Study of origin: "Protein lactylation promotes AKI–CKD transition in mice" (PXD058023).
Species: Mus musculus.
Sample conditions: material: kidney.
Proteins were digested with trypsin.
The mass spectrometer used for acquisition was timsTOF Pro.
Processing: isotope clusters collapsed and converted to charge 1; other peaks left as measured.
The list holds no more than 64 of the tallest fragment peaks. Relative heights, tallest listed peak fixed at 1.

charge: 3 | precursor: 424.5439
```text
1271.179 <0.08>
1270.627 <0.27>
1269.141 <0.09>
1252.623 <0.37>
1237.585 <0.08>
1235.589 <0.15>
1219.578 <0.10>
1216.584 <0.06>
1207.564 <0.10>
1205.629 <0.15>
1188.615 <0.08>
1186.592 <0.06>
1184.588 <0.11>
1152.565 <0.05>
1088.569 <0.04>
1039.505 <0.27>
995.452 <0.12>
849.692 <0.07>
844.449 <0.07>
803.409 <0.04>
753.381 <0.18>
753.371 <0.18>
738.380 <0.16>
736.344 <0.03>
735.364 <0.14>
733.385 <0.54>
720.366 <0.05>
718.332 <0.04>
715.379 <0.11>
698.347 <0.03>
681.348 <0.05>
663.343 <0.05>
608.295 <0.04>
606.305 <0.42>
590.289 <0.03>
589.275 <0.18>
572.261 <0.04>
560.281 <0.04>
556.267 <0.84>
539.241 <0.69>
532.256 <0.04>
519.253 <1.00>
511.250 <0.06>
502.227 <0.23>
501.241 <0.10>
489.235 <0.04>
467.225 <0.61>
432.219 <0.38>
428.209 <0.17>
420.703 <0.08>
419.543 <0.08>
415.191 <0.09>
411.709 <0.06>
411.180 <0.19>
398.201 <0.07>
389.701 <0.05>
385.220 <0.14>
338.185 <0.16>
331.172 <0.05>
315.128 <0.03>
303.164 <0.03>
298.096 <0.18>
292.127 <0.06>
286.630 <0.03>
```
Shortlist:
- HC[Carbamidomethyl]IQK[hydroxyisobutyryl]SQER (90%)
Modifications: carbamidomethylation on C2 and hydroxyisobutyrylation on K5
Chemical formula: C51H86N18O18S
Explained intensity: 39%
Species: Mus musculus
Order not fixed by the main ion series: H1-C2, Q7-R9
Marked peaks: 298.096 -> b2, 411.180 -> b3, 415.191 -> y3-NH3, 420.703 -> b6++, 432.219 -> y3, 501.241 -> y4-H2O, 502.227 -> y4-NH3, 519.253 -> y4, 539.241 -> b4, 715.379 -> y5-H2O, 733.385 -> y5, 735.364 -> b5-H2O, 736.344 -> b5-NH3, 753.371 -> b5